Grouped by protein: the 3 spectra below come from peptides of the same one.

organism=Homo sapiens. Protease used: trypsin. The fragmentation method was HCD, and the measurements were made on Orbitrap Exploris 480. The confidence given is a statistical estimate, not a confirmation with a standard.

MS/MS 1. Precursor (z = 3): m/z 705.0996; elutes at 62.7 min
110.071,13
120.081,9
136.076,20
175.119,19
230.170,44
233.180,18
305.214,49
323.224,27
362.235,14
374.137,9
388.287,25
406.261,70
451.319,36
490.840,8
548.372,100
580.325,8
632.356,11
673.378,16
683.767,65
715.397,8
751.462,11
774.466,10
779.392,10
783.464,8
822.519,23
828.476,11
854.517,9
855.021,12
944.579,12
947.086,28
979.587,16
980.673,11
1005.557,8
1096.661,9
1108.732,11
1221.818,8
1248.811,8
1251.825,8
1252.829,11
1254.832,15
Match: [TMTpro]-TPEM[Oxidation]IIQK[TMTpro]PK[TMTpro]
Reliability: 99%
Peak assignments: 451.32 (y1) | 548.37 (y2) | 980.67 (y3) | 490.84 (y3 2+) | 1108.73 (y4) | 1221.82 (y5) | 854.52 (y9 2+) | 406.26 (b1) | 632.36 (b3) | 779.39 (b4) | 1005.56 (b6) | 783.46 (b8 2+) | 822.52 (y9-CH4SO 2+) | 715.40 (b4-CH4SO) | 828.48 (b5-CH4SO) | 683.77 (precursor-CH4SO 3+) | 374.14 (internal PEM[Oxidation]) | 305.21 (cleaved tag) | 855.02 (y9 2+ 13C)

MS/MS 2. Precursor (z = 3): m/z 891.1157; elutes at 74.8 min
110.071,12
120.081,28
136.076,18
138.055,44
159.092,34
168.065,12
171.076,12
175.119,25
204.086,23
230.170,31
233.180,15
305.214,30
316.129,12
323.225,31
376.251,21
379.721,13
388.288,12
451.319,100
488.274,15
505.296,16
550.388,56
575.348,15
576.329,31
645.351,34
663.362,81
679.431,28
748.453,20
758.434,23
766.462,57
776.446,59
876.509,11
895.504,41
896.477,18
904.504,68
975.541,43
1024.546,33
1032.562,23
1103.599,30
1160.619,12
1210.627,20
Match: [TMTpro]-AEASIQAGAGDGEWEESEVK[TMTpro]
Reliability: 99%
Peak assignments: 451.32 (y1) | 550.39 (y2) | 679.43 (y3) | 766.46 (y4) | 895.50 (y5) | 1024.55 (y6) | 1210.63 (y7) | 376.25 (b1) | 505.30 (b2) | 576.33 (b3) | 663.36 (b4) | 776.45 (b5) | 904.50 (b6) | 975.54 (b7) | 1032.56 (b8) | 1103.60 (b9) | 1160.62 (b10) | 748.45 (y4-H2O) | 645.35 (b4-H2O) | 758.43 (b5-H2O) | 876.51 (a6) | 316.13 (internal EW) | 159.09 (immonium W) | 305.21 (cleaved tag)

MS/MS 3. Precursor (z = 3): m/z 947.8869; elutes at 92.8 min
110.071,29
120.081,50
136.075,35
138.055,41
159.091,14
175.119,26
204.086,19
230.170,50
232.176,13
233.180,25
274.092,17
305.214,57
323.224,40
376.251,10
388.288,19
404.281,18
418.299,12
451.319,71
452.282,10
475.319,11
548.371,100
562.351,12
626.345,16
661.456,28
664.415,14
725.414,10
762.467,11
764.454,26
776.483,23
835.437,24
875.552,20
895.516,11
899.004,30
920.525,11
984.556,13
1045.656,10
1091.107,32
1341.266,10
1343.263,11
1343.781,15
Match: [TMTpro]-FSVSGLK[TMTpro]AEGPDVAVDLPK[TMTpro]
Reliability: 99%
Peak assignments: 451.32 (y1) | 548.37 (y2) | 661.46 (y3) | 776.48 (y4) | 875.55 (y5) | 1045.66 (y7) | 452.28 (b1) | 725.41 (b4) | 895.52 (b6) | 664.42 (b7 2+) | 764.45 (b9 2+) | 899.00 (b12 2+) | 1091.11 (b16 2+) | 120.08 (immonium F) | 305.21 (cleaved tag)

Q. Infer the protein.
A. Neuroblast differentiation-associated protein AHNAK (AHNAK, Q09666).